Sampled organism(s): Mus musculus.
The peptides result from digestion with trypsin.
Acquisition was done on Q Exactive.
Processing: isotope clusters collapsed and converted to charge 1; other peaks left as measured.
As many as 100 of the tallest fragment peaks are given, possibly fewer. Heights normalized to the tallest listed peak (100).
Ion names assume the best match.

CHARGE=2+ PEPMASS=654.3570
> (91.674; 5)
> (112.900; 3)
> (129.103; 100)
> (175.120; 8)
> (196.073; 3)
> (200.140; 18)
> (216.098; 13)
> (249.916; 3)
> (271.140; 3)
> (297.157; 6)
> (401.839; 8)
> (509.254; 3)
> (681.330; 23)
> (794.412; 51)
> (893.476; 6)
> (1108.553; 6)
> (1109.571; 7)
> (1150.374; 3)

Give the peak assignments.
{"175.120": "y1", "509.254": "y5", "681.330": "y7", "794.412": "y8", "893.476": "y9", "1108.553": "y11", "200.140": "b2", "297.157": "b3-17", "216.098": "NT internal"}

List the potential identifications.
#1 AKNTVIATGGYGR 0.98

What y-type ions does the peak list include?
y1, y5, y7, y8, y9 and y11.

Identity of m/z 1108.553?
The ion y11 accounts for m/z 1108.553: the last 11 residues (NTVIATGGYGR), charge 1+.

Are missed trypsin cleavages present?
It contains 1, located after K2.